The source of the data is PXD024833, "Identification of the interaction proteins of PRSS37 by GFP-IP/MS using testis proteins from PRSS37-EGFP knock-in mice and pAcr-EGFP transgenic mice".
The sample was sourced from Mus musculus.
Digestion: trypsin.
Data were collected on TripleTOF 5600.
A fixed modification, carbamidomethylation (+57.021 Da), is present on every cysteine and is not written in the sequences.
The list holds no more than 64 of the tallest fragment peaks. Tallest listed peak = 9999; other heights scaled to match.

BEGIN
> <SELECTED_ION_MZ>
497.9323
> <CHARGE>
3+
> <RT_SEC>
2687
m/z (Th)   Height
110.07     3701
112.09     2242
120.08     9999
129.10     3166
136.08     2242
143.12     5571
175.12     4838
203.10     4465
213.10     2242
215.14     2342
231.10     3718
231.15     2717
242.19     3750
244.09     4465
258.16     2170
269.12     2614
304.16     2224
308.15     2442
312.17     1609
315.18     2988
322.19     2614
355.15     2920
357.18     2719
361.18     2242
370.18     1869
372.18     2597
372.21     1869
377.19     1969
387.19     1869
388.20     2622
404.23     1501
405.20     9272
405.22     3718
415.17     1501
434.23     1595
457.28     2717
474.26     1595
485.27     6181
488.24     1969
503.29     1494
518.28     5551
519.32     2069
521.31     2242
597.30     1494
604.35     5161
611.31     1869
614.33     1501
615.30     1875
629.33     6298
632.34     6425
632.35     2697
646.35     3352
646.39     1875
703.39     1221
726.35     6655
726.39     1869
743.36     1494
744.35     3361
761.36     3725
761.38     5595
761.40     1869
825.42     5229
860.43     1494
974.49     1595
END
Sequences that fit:
1. KQDLFVDQLTER (0.99)
Mods: none | Chemical formula: C65H106N18O22 | Mass error: +1.4 ppm | Neutral mass: 1490.775 Da
What each peak is: {"y2": 304.16, "y3": 405.20, "y4": 518.28, "y5": 646.35, "y6": 761.38, "y7": 860.43, "b3": 372.18, "b4": 485.27, "b5": 632.34, "b8": 974.49, "y3-H2O": 387.19, "y5-NH3": 629.33, "y6-H2O": 743.36, "y6-NH3": 744.35, "b3-NH3": 355.15, "b5-H2O": 614.33, "b5-NH3": 615.30, "a4": 457.28, "imm R-NH3": 112.09, "imm F": 120.08}